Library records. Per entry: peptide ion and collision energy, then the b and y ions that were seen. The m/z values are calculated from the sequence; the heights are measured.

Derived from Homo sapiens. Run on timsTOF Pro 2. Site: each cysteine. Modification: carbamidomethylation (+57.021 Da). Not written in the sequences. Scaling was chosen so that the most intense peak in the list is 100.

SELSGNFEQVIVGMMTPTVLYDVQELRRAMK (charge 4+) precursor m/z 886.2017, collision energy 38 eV
- 330.17 (int. 73) "b_3"
- 417.20 (int. 46) "b_4"
- 588.26 (int. 40) "b_6"
- 735.33 (int. 38) "b_7"
- 864.37 (int. 49) "b_8"
- 910.00 (int. 42) "y_15++"
- 960.52 (int. 100) "y_16++"
- 992.43 (int. 82) "b_9"
- 1026.04 (int. 78) "y_17++"
- 1091.50 (int. 5) "b_10"
- 1091.56 (int. 27) "y_18++"
- 1120.07 (int. 75) "y_19++"
- 1169.61 (int. 55) "y_20++"
- 1204.58 (int. 28) "b_11"
- 1303.65 (int. 6) "b_12"
- 1360.67 (int. 23) "b_13"
- 1491.71 (int. 5) "b_14"

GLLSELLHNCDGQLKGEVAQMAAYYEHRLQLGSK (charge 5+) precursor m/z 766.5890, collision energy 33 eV
- 284.20 (int. 19) "b_3"
- 371.23 (int. 55) "b_4"
- 532.31 (int. 41) "y_5"
- 534.30 (int. 37) "y_9++"
- 615.83 (int. 69) "y_10++"
- 645.39 (int. 17) "y_6"
- 697.36 (int. 75) "y_11++"
- 732.88 (int. 54) "y_12++"
- 768.40 (int. 94) "y_13++"
- 833.92 (int. 50) "y_14++"
- 863.50 (int. 28) "b_8"
- 897.95 (int. 61) "y_15++"
- 932.96 (int. 50) "b_17++"
- 933.47 (int. 60) "y_16++"
- 938.55 (int. 35) "y_8"
- 977.54 (int. 66) "b_9"
- 982.50 (int. 100) "b_18++"
- 983.00 (int. 65) "y_17++"
- 1018.02 (int. 46) "b_19++"
- 1047.53 (int. 61) "y_18++"
- 1067.60 (int. 41) "y_9"
- 1076.04 (int. 32) "y_19++"
- 1082.05 (int. 28) "b_20++"
- 1140.08 (int. 46) "y_20++"
- 1230.66 (int. 12) "y_10"
- 1309.62 (int. 20) "b_12"
- 1393.72 (int. 6) "y_11"

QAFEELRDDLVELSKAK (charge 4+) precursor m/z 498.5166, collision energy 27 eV
- 218.15 (int. 58) "y_2"
- 347.17 (int. 70) "b_3"
- 433.28 (int. 81) "y_4"
- 444.28 (int. 60) "y_8++"
- 476.21 (int. 100) "b_4"
- 495.24 (int. 64) "b_8++"
- 546.36 (int. 51) "y_5"
- 552.75 (int. 77) "b_9++"
- 605.26 (int. 53) "b_5"
- 609.29 (int. 56) "b_10++"
- 637.36 (int. 67) "y_11++"
- 675.40 (int. 99) "y_6"
- 693.90 (int. 95) "y_12++"
- 758.42 (int. 67) "y_13++"
- 774.47 (int. 20) "y_7"
- 887.56 (int. 64) "y_8"
- 1104.50 (int. 44) "b_9"
- 1217.58 (int. 43) "b_10"

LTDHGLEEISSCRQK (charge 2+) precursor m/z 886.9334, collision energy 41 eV
- 275.17 (int. 50) "y_2"
- 467.22 (int. 100) "b_4"
- 524.25 (int. 93) "b_5"
- 591.30 (int. 70) "y_4"
- 637.33 (int. 66) "b_6"
- 678.34 (int. 37) "y_5"
- 765.37 (int. 64) "y_6"
- 766.37 (int. 55) "b_7"
- 878.45 (int. 35) "y_7"
- 895.42 (int. 11) "b_8"
- 1007.49 (int. 41) "y_8"
- 1008.50 (int. 53) "b_9"
- 1136.54 (int. 39) "y_9"
- 1306.64 (int. 37) "y_11"

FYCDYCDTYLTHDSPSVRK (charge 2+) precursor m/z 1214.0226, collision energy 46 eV
- 586.20 (int. 100) "b_4"
- 673.40 (int. 75) "y_6"
- 909.29 (int. 71) "b_6"
- 1139.62 (int. 54) "y_10"
- 1302.68 (int. 42) "y_11"
- 1403.73 (int. 84) "y_12"

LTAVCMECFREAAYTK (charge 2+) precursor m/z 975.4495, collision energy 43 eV
- 411.22 (int. 73) "y_3"
- 838.44 (int. 84) "y_7"
- 1112.46 (int. 31) "b_9"
- 1145.54 (int. 79) "y_9"
- 1274.58 (int. 100) "y_10"
- 1565.65 (int. 24) "y_12"

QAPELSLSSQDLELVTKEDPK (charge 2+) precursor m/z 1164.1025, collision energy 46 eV
- 359.19 (int. 100) "y_3"
- 626.31 (int. 8) "b_6"
- 739.40 (int. 44) "b_7"
- 1156.55 (int. 84) "b_11"
- 1269.63 (int. 60) "b_12"

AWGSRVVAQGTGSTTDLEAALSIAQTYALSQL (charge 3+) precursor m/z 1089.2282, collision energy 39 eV
- 347.19 (int. 47) "y_3"
- 531.31 (int. 40) "y_5"
- 694.38 (int. 92) "y_6"
- 756.42 (int. 63) "b_7"
- 787.88 (int. 85) "b_16++"
- 923.48 (int. 62) "y_8"
- 955.51 (int. 50) "b_9"
- 979.98 (int. 100) "b_20++"
- 994.52 (int. 30) "y_9"
- 1036.52 (int. 58) "b_21++"
- 1107.60 (int. 34) "y_10"
- 1194.64 (int. 53) "y_11"
- 1449.79 (int. 61) "y_14"

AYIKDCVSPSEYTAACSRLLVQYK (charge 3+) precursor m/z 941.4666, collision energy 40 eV
- 348.19 (int. 65) "b_3"
- 591.31 (int. 14) "b_5"
- 751.34 (int. 44) "b_6"
- 850.41 (int. 100) "b_7"
- 894.95 (int. 48) "y_15++"
- 937.44 (int. 54) "b_8"
- 943.48 (int. 80) "y_16++"
- 1116.54 (int. 74) "y_19++"
- 1143.55 (int. 56) "b_20++"
- 1174.06 (int. 45) "y_20++"
- 1237.67 (int. 37) "y_10"
- 1238.10 (int. 52) "y_21++"
- 1294.65 (int. 28) "y_22++"

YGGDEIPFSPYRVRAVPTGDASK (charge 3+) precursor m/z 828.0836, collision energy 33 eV
- 278.11 (int. 67) "b_3"
- 305.18 (int. 56) "y_3"
- 522.18 (int. 65) "b_5"
- 774.40 (int. 100) "y_8"
- 802.43 (int. 65) "y_15++"
- 845.44 (int. 86) "y_9"
- 924.49 (int. 38) "y_17++"
- 1045.56 (int. 71) "y_19++"
- 1089.53 (int. 42) "b_20++"
- 1131.58 (int. 67) "y_21++"
- 1160.09 (int. 93) "y_22++"
- 1168.57 (int. 70) "b_22++"

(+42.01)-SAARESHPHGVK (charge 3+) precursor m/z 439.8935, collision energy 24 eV
- 269.16 (int. 52) "y_5++"
- 381.21 (int. 71) "y_7++"
- 428.23 (int. 34) "b_4"
- 440.26 (int. 23) "y_4"
- 508.24 (int. 39) "b_9++"
- 523.78 (int. 51) "y_9++"
- 536.75 (int. 100) "b_10++"
- 537.31 (int. 50) "y_5"
- 557.27 (int. 4) "b_5"
- 559.30 (int. 43) "y_10++"
- 586.28 (int. 45) "b_11++"
- 594.82 (int. 57) "y_11++"
- 644.30 (int. 34) "b_6"
- 674.37 (int. 27) "y_6"
- 781.36 (int. 67) "b_7"
- 878.41 (int. 26) "b_8"

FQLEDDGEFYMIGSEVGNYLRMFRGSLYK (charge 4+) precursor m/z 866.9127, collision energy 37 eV
- 276.13 (int. 96) "b_2"
- 389.22 (int. 62) "b_3"
- 518.26 (int. 74) "b_4"
- 633.29 (int. 91) "b_5"
- 723.41 (int. 58) "y_6"
- 802.92 (int. 55) "y_13++"
- 852.46 (int. 85) "y_14++"
- 916.98 (int. 82) "y_15++"
- 934.38 (int. 26) "b_8"
- 960.49 (int. 96) "y_16++"
- 989.00 (int. 96) "y_17++"
- 1045.55 (int. 100) "y_18++"
- 1081.45 (int. 96) "b_9"
- 1111.07 (int. 72) "y_19++"
- 1192.60 (int. 51) "y_20++"
- 1244.51 (int. 79) "b_10"
- 1330.65 (int. 52) "y_22++"
- 1359.16 (int. 55) "y_23++"
- 1375.55 (int. 67) "b_11"

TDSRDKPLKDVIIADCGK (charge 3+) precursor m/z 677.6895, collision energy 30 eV
- 364.16 (int. 34) "y_3"
- 400.70 (int. 34) "b_7++"
- 457.24 (int. 58) "b_8++"
- 479.19 (int. 27) "y_4"
- 495.75 (int. 61) "y_9++"
- 521.29 (int. 91) "b_9++"
- 550.23 (int. 50) "y_5"
- 559.80 (int. 27) "y_10++"
- 575.24 (int. 35) "b_5"
- 578.80 (int. 63) "b_10++"
- 628.34 (int. 87) "b_11++"
- 663.31 (int. 55) "y_6"
- 664.87 (int. 40) "y_12++"
- 684.88 (int. 69) "b_12++"
- 703.34 (int. 32) "b_6"
- 728.91 (int. 46) "y_13++"
- 741.42 (int. 60) "b_13++"
- 776.40 (int. 100) "y_7"
- 776.94 (int. 23) "b_14++"
- 834.45 (int. 83) "b_15++"
- 875.47 (int. 24) "y_8"
- 913.47 (int. 46) "b_8"
- 914.47 (int. 27) "b_16++"
- 990.49 (int. 9) "y_9"
- 1118.59 (int. 25) "y_10"
- 1156.60 (int. 30) "b_10"